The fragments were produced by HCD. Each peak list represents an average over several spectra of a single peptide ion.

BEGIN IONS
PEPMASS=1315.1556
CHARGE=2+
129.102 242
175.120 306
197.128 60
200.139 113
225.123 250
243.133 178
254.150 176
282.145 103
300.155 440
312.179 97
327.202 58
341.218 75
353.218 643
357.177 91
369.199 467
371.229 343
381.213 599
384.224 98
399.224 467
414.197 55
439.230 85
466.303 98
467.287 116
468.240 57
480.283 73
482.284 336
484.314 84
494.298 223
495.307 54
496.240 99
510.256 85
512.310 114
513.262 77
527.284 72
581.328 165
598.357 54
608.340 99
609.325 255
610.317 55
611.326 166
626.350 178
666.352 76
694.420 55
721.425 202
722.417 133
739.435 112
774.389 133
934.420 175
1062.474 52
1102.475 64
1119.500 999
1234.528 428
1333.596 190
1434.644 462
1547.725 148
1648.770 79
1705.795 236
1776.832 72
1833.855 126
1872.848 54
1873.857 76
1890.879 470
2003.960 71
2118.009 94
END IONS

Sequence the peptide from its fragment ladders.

The precursor has m/z 1315.1556 and charge 2+, which gives a neutral mass of 2628.297 Da.

y ladder, read from the C-terminal end, beginning with water plus a proton (19.018):
y1 175.120: +156.102 = R
y2 312.179: +137.059 = H
y3 369.199: +57.020 = G
y4 482.284: +113.085 = L/I
y5 611.326: +129.042 = E
y6 774.389: +163.063 = Y
y(n) 934.420: +160.031 = a gap that could be C + G
y(n) 1062.474: +128.054 = Q
y(n) 1119.500: +57.026 = G
y(n) 1234.528: +115.028 = D
y(n) 1333.596: +99.068 = V
y(n) 1434.644: +101.048 = T
y(n) 1547.725: +113.081 = L/I
y(n) 1648.770: +101.045 = T
y(n) 1705.795: +57.025 = G
y(n) 1776.832: +71.037 = A
y(n) 1833.855: +57.023 = G
y(n) 1890.879: +57.024 = G
y(n) 2003.960: +113.081 = L/I
y(n) 2118.009: +114.049 = N
Gap between the last y ion and the whole peptide (MH+): 511.29 = an unread stretch

Start at 1.007 (a proton) and follow the b series from the N-terminus:
b2 243.133: +242.126 = a gap that could be E + L/I, or K + N
b3 300.155: +57.022 = G
b4 399.224: +99.069 = V
b5 512.310: +113.086 = L/I
b6 626.350: +114.040 = N
b7 739.435: +113.085 = L/I

The steps fix [gap 242.126]GVLNLGGAGTLTVDGQ[gap 160.031]YELGHR, where a mass stands for residues that they leave open. L is written for L/I.

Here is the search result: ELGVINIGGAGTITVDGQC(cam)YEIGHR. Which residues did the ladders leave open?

242.126 Da is EL, whose residues add up to 242.127.
160.031 Da is C(cam), whose residues add up to 160.031.
Its calculated mass is 2628.297 Da, and the precursor gives 2628.297.

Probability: 99%
Assignments: 1119.50 [y9] | 381.21 [b4-H2O] | 1890.88 [y18] | 369.20 [y3] | 399.22 [b4] | 1434.64 [y12] | 300.16 [b3] | 1234.53 [y10] | 371.23 [a4] | 482.28 [y4] | 175.12 [y1] | 609.33 [b6-NH3] | 225.12 [b2-H2O] | 1705.80 [y15] | 494.30 [b5-H2O] | 721.43 [b7-H2O] | 1333.60 [y11] | 626.35 [b6] | 243.13 [b2] | 934.42 [y7] | 611.33 [y5] | 1547.73 [y13] | 722.42 [b7-H2O M+1] | 774.39 [y6] | 1833.86 [y17] | 512.31 [b5] | 739.44 [b7] | 282.15 [b3-H2O] | 608.34 [b6-H2O] | 384.22 [internal GVIN] | 312.18 [y2] | 2118.01 [y20] | 484.31 [a5] | 1648.77 [y14] | 1873.86 [y18-NH3] | 341.22 [internal INI] | 1776.83 [y16] | 2003.96 [y19] | 1102.48 [y9-NH3] | 327.20 [internal VIN] | 495.31 [b5-H2O M+1] | 598.36 [a6] | 1062.47 [y8]